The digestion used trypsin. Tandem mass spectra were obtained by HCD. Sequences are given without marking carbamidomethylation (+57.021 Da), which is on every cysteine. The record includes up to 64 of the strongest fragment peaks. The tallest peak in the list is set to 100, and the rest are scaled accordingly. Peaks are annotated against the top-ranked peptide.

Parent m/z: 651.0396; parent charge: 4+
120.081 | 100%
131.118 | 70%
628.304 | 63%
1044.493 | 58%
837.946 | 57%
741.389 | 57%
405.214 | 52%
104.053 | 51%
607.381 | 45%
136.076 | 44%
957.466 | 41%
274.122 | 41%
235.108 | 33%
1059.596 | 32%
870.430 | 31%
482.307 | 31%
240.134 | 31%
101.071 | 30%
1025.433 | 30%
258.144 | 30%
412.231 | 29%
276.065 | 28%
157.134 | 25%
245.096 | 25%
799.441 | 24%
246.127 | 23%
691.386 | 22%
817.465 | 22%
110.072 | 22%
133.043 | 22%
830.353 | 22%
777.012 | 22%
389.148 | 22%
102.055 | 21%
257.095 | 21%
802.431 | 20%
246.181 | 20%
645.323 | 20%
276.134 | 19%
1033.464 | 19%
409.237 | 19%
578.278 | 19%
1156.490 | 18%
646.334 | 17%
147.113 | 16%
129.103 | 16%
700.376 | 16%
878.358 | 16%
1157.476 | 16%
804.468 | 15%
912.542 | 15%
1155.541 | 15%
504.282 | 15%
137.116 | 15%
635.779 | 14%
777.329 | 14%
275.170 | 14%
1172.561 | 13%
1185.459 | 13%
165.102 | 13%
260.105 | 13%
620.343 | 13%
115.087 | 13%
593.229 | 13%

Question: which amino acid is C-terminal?
Lysine (K).

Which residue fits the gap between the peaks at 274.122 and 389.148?
It works out to 115.026, which fits aspartate (D) (residue mass 115.027).

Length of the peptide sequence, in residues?
Its length is 22 residues.

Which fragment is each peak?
{"y1 +K": 147.113, "y2 +Q": 275.170, "y3 +H": 412.231, "y5 +SE": 628.304, "y6 +L": 741.389, "y7 +E": 870.430, "y8 +S": 957.466, "y9 +S": 1044.493, "y10 +Q": 1172.561, "y18++": 1033.464, "b2 +LC": 274.122, "b3 +D": 389.148, "y1-H2O": 129.103, "y2-NH3": 258.144, "a2": 246.127, "Imm-Q": 101.071, "Imm-E": 102.055, "Imm-M": 104.053, "Imm-H": 110.072, "Imm-F": 120.081, "Imm-C(cam)": 133.043}

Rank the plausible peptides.
LCDFTDGRDAFMQSSELSEHQK
Probability: 99%

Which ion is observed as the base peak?
The ion Imm-F accounts for m/z 120.081: the immonium ion of phenylalanine.